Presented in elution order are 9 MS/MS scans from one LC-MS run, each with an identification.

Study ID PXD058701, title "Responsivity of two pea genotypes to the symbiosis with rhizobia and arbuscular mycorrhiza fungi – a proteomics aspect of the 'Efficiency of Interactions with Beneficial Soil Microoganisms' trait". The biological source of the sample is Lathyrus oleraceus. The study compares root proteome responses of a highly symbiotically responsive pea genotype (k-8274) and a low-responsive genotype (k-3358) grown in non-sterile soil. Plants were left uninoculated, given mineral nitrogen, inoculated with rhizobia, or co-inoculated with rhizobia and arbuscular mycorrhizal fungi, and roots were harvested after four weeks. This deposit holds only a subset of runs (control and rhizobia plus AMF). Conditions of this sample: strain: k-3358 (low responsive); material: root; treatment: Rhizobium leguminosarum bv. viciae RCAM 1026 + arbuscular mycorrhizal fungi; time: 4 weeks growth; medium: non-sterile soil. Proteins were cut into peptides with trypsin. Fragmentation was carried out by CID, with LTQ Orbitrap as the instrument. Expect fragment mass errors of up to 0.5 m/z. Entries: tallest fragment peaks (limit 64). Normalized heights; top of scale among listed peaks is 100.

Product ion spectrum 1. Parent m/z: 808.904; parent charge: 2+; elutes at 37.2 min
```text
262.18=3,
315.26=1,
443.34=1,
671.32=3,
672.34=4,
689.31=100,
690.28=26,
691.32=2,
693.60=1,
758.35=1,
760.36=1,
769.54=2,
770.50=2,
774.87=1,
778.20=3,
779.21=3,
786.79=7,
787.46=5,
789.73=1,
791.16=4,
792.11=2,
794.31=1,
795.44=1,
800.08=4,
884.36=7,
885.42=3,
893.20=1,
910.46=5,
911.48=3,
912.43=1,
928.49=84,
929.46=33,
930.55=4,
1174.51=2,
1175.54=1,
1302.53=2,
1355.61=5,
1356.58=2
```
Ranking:
- TGRKPTATDPNSESR, 90%
Bond coverage: 4 of 14
Observed mass: 1615.793 Da
Peaks accounted for: y2 at 262.18 | y6-H2O at 671.32 | y6-NH3 at 672.34 | y6 at 689.31 | y6 isotope at 690.28 | b8-H2O at 795.44 | prec-H2O++ at 800.08 | b9-H2O at 910.46 | b9 at 928.49 | b9 isotope at 929.46 | y11 at 1174.51 | y11 isotope at 1175.54 | y12 at 1302.53 | b13 at 1355.61 | b13 isotope at 1356.58

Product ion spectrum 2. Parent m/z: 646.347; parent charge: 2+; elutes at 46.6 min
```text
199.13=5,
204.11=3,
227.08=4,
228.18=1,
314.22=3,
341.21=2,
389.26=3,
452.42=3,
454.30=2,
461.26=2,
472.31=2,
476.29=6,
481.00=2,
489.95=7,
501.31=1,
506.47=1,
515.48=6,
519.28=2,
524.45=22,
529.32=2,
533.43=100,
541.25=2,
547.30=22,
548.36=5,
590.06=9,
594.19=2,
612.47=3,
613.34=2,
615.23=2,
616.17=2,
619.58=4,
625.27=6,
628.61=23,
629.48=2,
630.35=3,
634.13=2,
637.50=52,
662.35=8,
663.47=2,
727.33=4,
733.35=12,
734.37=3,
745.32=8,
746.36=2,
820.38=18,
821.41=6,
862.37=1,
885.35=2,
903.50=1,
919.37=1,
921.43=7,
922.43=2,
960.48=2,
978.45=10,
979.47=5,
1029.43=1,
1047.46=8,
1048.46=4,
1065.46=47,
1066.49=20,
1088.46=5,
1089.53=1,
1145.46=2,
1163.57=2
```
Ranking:
- LISGTSADASGKGK, 99%
Bond coverage: 12 of 13
Observed mass: 1290.679 Da
Peaks accounted for: a2 at 199.13 | y2 at 204.11 | b2 at 227.08 | y4 at 389.26 | b5-H2O at 454.30 | y5 at 476.29 | y12-H2O++ at 524.45 | y6-H2O at 529.32 | y12++ at 533.43 | b6-H2O at 541.25 | y6 at 547.30 | y6 isotope at 548.36 | y13++ at 590.06 | b7 at 630.35 | prec-H2O++ at 637.50 | y7 at 662.35 | y7 isotope at 663.47 | b8-H2O at 727.33 | y8 at 733.35 | y8 isotope at 734.37 | b8 at 745.32 | b8 isotope at 746.36 | y9 at 820.38 | y9 isotope at 821.41 | y10 at 921.43 | y10 isotope at 922.43 | y11 at 978.45 | y11 isotope at 979.47 | y12-H2O at 1047.46 | y12 at 1065.46 | y12 isotope at 1066.49 | b12 at 1088.46 | b12 isotope at 1089.53 | b13 at 1145.46

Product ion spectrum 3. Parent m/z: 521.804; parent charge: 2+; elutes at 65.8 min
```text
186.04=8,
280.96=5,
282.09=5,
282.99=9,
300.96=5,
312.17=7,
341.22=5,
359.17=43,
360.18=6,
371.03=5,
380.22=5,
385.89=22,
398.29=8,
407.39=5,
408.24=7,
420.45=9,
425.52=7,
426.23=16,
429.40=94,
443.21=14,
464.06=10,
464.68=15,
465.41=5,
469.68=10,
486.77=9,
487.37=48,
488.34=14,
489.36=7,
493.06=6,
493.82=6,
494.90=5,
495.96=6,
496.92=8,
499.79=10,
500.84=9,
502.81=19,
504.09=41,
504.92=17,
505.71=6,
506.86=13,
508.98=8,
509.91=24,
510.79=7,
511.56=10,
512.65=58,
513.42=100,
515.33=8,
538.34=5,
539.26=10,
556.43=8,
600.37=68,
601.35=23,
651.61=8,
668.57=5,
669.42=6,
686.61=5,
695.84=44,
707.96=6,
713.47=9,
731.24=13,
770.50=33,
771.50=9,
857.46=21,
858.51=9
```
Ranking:
- NASGIIKPSR, 99%
Bond coverage: 7 of 9
Observed mass: 1041.593 Da
Peaks accounted for: b2 at 186.04 | b4-H2O at 312.17 | y3-H2O at 341.22 | y3 at 359.17 | y3 isotope at 360.18 | y7++ at 385.89 | b5-NH3 at 426.23 | y8++ at 429.40 | b5 at 443.21 | y9++ at 464.68 | y4 at 487.37 | y4 isotope at 488.34 | prec-H2O++ at 512.65 | b6-H2O at 538.34 | b6-NH3 at 539.26 | b6 at 556.43 | y5 at 600.37 | y5 isotope at 601.35 | y6 at 713.47 | y7 at 770.50 | y7 isotope at 771.50 | y8 at 857.46 | y8 isotope at 858.51

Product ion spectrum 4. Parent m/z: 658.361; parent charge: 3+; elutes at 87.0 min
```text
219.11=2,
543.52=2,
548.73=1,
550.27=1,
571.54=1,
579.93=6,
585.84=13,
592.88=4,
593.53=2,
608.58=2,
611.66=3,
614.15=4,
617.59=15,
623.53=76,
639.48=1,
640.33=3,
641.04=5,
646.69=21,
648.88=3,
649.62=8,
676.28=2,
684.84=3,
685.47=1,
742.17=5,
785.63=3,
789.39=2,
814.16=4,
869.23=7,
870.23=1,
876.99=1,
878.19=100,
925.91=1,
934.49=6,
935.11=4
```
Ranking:
- VGSGSGKTSKPVVIANSGQLS, 90%
Bond coverage: 9 of 20
Observed mass: 1972.061 Da
Peaks accounted for: b12++ at 543.52 | b19+++ at 585.84 | b13++ at 592.88 | b20-H2O+++ at 617.59 | b20+++ at 623.53 | b14-H2O++ at 640.33 | b14++ at 649.62 | b15++ at 684.84 | b16++ at 742.17 | b17++ at 785.63 | b18++ at 814.16 | b19++ at 878.19 | b20++ at 934.49

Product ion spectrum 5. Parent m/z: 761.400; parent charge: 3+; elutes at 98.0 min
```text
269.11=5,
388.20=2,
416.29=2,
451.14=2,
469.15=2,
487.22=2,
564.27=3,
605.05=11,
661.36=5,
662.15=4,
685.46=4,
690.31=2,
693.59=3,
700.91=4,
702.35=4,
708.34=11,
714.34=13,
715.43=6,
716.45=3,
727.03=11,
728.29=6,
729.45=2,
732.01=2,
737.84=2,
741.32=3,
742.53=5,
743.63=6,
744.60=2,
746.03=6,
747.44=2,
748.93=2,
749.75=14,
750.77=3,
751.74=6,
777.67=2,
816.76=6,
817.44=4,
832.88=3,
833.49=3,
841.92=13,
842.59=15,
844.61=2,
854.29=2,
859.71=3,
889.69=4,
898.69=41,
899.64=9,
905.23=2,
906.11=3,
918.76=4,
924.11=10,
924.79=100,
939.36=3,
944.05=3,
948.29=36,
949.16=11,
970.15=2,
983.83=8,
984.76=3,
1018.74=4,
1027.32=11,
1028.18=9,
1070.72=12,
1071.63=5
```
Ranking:
- AASSAVLETMIGEHAVSPDLKR, 99%
Bond coverage: 10 of 21
Observed mass: 2281.178 Da
Peaks accounted for: b5 at 388.20 | y3 at 416.29 | b6 at 487.22 | y11++ at 605.05 | y12++ at 661.36 | y20+++ at 714.34 | y13++ at 727.03 | y15++ at 841.92 | y16++ at 898.69 | b19-H2O++ at 924.79 | y17++ at 948.29 | y18++ at 983.83 | y19++ at 1027.32 | y20++ at 1070.72

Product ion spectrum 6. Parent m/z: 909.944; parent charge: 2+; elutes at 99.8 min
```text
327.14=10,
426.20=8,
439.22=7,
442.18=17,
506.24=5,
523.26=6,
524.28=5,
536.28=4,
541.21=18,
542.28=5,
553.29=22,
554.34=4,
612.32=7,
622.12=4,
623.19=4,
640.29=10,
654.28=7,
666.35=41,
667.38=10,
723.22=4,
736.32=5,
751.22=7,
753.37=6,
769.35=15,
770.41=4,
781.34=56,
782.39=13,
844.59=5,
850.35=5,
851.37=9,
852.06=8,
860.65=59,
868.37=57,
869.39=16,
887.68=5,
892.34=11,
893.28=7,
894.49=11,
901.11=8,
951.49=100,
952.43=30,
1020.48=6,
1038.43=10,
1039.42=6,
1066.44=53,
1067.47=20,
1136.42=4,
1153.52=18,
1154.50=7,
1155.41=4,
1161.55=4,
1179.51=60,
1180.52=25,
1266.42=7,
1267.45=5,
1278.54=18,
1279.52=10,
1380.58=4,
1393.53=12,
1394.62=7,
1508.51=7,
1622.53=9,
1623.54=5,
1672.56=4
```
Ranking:
- VPNDDVLDGIDINYEK, 99%
Bond coverage: 12 of 15
Observed mass: 1817.873 Da
Peaks accounted for: b4 at 426.20 | y3 at 439.22 | b5-H2O at 523.26 | y4-NH3 at 536.28 | b5 at 541.21 | b5 isotope at 542.28 | y4 at 553.29 | y4 isotope at 554.34 | a6 at 612.32 | b6-H2O at 622.12 | b6-NH3 at 623.19 | b6 at 640.29 | y5 at 666.35 | y5 isotope at 667.38 | b7-NH3 at 736.32 | b7 at 753.37 | y6 at 781.34 | y6 isotope at 782.39 | b8-H2O at 850.35 | b8-NH3 at 851.37 | y15++ at 860.65 | b8 at 868.37 | b8 isotope at 869.39 | y7 at 894.49 | prec-H2O++ at 901.11 | y8 at 951.49 | y8 isotope at 952.43 | b10-H2O at 1020.48 | b10 at 1038.43 | b10 isotope at 1039.42 | y9 at 1066.44 | y9 isotope at 1067.47 | b11-NH3 at 1136.42 | b11 at 1153.52 | b11 isotope at 1154.50 | y10-H2O at 1161.55 | y10 at 1179.51 | y10 isotope at 1180.52 | y11 at 1278.54 | y11 isotope at 1279.52 | b13 at 1380.58 | y12 at 1393.53 | y12 isotope at 1394.62 | y14 at 1622.53 | y14 isotope at 1623.54

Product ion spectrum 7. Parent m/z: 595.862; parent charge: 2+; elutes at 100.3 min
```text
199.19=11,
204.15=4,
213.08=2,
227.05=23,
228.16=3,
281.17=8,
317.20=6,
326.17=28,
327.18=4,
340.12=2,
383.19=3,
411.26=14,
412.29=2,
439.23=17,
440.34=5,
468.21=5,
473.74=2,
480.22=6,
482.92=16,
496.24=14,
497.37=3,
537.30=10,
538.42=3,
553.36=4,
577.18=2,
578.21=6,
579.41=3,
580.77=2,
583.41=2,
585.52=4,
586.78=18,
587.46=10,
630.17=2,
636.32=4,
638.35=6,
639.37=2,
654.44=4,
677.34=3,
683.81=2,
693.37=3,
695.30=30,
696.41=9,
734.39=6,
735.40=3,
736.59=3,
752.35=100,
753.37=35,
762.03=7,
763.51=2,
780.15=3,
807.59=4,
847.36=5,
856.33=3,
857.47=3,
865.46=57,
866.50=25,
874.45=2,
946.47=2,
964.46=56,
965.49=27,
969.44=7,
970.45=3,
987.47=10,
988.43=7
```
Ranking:
- ILVLGGTGYLGK, 99%
Bond coverage: 9 of 11
Observed mass: 1189.709 Da
Peaks accounted for: a2 at 199.19 | y2 at 204.15 | b2 at 227.05 | y3 at 317.20 | b3 at 326.17 | a4 at 411.26 | b4 at 439.23 | b4 isotope at 440.34 | a5 at 468.21 | y4 at 480.22 | y10++ at 482.92 | b5 at 496.24 | b5 isotope at 497.37 | y5 at 537.30 | y5 isotope at 538.42 | b6 at 553.36 | prec-H2O++ at 586.78 | b7-H2O at 636.32 | y6 at 638.35 | y6 isotope at 639.37 | b7 at 654.44 | y7-H2O at 677.34 | b8-H2O at 693.37 | y7 at 695.30 | y7 isotope at 696.41 | y8-H2O at 734.39 | y8-H2O isotope at 735.40 | y8 at 752.35 | y8 isotope at 753.37 | y9-H2O at 847.36 | y9 at 865.46 | y9 isotope at 866.50 | b9 at 874.45 | y10-H2O at 946.47 | y10 at 964.46 | y10 isotope at 965.49 | b10-H2O at 969.44 | b10-H2O isotope at 970.45 | b10 at 987.47 | b10 isotope at 988.43

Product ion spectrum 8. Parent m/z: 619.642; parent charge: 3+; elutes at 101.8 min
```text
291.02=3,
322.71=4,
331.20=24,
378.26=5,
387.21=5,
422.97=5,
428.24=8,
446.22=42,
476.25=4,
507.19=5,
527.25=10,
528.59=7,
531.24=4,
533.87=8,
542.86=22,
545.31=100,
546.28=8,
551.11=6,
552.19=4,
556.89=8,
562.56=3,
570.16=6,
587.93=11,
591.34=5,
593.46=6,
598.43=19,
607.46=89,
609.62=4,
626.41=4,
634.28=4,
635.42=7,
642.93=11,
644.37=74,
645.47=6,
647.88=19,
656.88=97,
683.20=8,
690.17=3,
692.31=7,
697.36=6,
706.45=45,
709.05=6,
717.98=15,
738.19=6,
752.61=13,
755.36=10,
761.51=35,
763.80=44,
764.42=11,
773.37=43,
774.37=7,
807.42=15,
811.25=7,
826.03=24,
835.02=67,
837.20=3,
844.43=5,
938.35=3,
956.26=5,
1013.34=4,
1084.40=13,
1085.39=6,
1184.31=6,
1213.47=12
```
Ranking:
- GMFSFLKDSAEVVDSPK, 99%
Bond coverage: 12 of 16
Observed mass: 1855.904 Da
Peaks accounted for: y6++ at 322.71 | y3 at 331.20 | y7++ at 387.21 | y4-H2O at 428.24 | y4 at 446.22 | y5-H2O at 527.25 | b10-H2O++ at 533.87 | b10++ at 542.86 | y5 at 545.31 | y5 isotope at 546.28 | b5 at 570.16 | y11++ at 587.93 | b11-H2O++ at 598.43 | b11++ at 607.46 | y6-H2O at 626.41 | y6 at 644.37 | y6 isotope at 645.47 | b12-H2O++ at 647.88 | b12++ at 656.88 | b6 at 683.20 | b13-H2O++ at 697.36 | b13++ at 706.45 | y13++ at 717.98 | y14-H2O++ at 752.61 | y14++ at 761.51 | b14++ at 763.80 | y7 at 773.37 | y7 isotope at 774.37 | b15++ at 807.42 | y15-H2O++ at 826.03 | y15++ at 835.02 | y8 at 844.43 | b9 at 1013.34 | b10 at 1084.40 | b10 isotope at 1085.39 | b11 at 1213.47

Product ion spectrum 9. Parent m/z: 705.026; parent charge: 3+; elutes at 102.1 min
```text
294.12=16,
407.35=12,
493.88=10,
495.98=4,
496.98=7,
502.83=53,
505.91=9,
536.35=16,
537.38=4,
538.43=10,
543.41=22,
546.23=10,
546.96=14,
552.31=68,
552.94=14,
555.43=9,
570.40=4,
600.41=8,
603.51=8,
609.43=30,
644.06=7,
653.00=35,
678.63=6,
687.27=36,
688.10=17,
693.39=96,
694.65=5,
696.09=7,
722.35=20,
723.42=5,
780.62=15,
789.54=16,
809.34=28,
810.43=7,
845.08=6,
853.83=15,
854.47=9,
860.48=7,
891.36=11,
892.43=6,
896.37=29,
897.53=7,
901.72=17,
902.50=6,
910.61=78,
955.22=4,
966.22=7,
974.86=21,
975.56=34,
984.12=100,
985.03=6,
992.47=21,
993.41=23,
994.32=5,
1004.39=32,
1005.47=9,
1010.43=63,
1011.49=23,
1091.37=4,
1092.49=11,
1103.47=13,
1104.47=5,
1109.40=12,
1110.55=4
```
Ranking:
- GFTEKQEALVNSSWELFK, 99%
Bond coverage: 11 of 17
Observed mass: 2112.056 Da
Peaks accounted for: y2 at 294.12 | y3 at 407.35 | b9-H2O++ at 493.88 | b9++ at 502.83 | y8++ at 505.91 | y4 at 536.35 | y4 isotope at 537.38 | b10-H2O++ at 543.41 | b5-NH3 or y9-H2O++ at 546.23 | b10++ at 552.31 | y9++ at 555.43 | b11-H2O++ at 600.41 | b11++ at 609.43 | b12++ at 653.00 | b13-H2O++ at 687.27 | y5 at 722.35 | y5 isotope at 723.42 | b14++ at 789.54 | y6 at 809.34 | y6 isotope at 810.43 | b15++ at 853.83 | b8 at 891.36 | b8 isotope at 892.43 | y7 at 896.37 | y7 isotope at 897.53 | b16++ at 910.61 | y16++ at 955.22 | b17++ at 984.12 | y8-H2O at 992.47 | y8-NH3 at 993.41 | y8-NH3 isotope at 994.32 | b9 at 1004.39 | b9 isotope at 1005.47 | y8 at 1010.43 | y8 isotope at 1011.49 | y9-NH3 at 1092.49 | b10 at 1103.47 | b10 isotope at 1104.47 | y9 at 1109.40 | y9 isotope at 1110.55